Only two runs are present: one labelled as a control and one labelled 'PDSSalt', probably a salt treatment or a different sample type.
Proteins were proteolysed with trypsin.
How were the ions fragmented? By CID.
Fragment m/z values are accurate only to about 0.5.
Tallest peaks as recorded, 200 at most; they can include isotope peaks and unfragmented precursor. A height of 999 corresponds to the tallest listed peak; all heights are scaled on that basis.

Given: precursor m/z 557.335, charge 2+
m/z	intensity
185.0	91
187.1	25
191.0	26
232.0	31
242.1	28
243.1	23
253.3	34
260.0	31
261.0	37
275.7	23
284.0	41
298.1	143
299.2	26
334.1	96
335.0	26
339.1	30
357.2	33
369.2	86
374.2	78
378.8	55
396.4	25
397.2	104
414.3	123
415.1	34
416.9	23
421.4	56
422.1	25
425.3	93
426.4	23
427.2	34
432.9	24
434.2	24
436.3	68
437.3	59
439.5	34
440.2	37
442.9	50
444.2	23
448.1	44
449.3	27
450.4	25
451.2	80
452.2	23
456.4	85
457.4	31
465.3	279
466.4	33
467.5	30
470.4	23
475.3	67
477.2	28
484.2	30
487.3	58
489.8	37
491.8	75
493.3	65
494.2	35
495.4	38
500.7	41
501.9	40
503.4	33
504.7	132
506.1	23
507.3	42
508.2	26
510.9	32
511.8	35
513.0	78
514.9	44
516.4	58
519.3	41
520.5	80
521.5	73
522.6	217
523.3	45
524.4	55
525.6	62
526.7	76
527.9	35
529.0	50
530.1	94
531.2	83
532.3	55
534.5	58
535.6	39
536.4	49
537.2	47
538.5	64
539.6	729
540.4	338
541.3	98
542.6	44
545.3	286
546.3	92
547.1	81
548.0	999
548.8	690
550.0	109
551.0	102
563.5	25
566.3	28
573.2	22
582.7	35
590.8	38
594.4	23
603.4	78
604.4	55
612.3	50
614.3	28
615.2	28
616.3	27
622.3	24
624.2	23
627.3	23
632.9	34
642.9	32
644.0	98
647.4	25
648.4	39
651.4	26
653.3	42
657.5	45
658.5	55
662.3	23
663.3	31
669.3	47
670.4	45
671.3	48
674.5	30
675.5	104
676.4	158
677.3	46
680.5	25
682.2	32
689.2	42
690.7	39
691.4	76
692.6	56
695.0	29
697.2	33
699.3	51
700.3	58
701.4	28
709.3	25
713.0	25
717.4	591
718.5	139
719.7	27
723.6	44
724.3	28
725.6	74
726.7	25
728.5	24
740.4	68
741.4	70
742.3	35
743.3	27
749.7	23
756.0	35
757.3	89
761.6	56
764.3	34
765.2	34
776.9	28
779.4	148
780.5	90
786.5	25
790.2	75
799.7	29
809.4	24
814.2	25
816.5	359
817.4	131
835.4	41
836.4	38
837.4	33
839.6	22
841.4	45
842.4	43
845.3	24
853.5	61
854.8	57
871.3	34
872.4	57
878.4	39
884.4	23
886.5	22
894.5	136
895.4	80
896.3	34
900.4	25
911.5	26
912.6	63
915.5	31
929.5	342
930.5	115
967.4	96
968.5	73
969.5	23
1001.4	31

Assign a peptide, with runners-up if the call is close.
{"LALVNTQLNK": "firm"}

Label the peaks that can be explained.
185.0 (b2+), 298.1 (b3+), 369.2 (a4+), 374.2 (y3+), 397.2 (b4+), 465.3 (y8++), 548.0 (precursor-H2O++), 603.4 (y5+), 717.4 (y6+), 718.5 (y6+ iso1), 740.4 (b7+), 816.5 (y7+), 817.4 (y7+ iso1), 853.5 (b8+), 929.5 (y8+), 930.5 (y8+ iso1), 967.4 (b9+), 968.5 (b9+ iso1)

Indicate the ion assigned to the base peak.
That peak, m/z 548.0, is precursor-H2O++: the whole peptide after loss of water.